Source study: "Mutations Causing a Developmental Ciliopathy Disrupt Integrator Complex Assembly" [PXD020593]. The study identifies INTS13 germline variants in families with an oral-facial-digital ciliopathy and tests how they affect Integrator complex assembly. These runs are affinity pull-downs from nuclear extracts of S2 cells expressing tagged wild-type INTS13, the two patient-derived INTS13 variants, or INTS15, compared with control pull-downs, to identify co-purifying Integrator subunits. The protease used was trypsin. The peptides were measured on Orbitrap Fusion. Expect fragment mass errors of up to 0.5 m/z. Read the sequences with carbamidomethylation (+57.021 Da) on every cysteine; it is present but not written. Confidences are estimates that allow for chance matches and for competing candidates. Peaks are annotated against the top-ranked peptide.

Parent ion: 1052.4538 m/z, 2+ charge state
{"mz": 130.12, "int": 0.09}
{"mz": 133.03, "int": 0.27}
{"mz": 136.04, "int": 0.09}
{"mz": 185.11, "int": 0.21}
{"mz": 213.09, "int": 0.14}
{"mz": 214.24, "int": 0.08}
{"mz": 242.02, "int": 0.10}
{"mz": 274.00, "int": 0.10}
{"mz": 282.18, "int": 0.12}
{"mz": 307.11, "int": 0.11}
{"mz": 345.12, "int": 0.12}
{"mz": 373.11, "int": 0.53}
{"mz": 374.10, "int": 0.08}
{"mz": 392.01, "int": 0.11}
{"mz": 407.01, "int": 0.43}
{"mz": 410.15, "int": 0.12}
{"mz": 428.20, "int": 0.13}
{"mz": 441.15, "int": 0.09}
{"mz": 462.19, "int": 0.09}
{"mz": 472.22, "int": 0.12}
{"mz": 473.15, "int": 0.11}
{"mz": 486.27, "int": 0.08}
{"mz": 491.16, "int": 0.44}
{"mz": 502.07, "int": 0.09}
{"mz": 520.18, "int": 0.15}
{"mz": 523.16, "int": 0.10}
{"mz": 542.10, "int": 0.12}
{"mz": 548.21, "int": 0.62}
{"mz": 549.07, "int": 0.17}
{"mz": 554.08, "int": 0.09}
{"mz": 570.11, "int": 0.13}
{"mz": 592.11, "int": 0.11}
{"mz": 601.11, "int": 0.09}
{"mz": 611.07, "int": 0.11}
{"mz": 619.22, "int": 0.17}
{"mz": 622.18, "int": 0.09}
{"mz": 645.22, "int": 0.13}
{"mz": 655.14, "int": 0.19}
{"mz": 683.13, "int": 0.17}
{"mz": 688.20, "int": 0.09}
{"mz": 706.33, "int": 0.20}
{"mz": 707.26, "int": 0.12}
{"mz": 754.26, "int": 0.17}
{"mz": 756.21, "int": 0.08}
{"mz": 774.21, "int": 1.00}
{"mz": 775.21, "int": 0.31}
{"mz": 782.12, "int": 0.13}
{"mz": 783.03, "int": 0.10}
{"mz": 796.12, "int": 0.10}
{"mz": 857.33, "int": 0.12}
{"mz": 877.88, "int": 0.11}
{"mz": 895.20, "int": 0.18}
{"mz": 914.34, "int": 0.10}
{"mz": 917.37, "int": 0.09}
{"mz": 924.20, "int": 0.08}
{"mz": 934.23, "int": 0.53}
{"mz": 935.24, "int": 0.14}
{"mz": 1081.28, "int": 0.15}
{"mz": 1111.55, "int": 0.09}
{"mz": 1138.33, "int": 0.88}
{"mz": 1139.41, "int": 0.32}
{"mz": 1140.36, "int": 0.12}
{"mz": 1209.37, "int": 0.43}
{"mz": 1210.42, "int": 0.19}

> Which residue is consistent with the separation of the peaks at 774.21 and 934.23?
gap=160.02; residue=cysteine (C) with carbamidomethylation; residue mass=160.03

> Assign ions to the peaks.
307.11 is y2 | 491.16 is y4 | 548.21 is y5 | 774.21 is y7 | 934.23 is y8 | 1081.28 is y9 | 1138.33 is y10 | 1209.37 is y11 | 213.09 is b2 | 373.11 is b3 | 619.22 is b5 | 782.12 is b6 | 895.20 is b7 | 756.21 is y7-H2O | 601.11 is b5-H2O | 185.11 is a2 | 345.12 is a3 | 754.26 is a6 | 136.04 is Imm-Y | 374.10 is b3 isotope | 549.07 is y5 isotope | 775.21 is y7 isotope | 935.24 is y8 isotope | 1139.41 is y10 isotope | 1210.42 is y11 isotope

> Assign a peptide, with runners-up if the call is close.
- VLCMDYLAGFCPEGPSCK 99%

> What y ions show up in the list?
y2, y4, y5, y7, y8, y9, y10 and y11.

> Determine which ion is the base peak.
At m/z 774.21 the ion is y7, which denotes the last 7 residues (PEGPSCK), charge 1+.

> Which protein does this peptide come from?
Cleavage and polyadenylation specificity factor subunit 4 (Clp, Q9VPT8, Drosophila melanogaster), residues 148 to 165.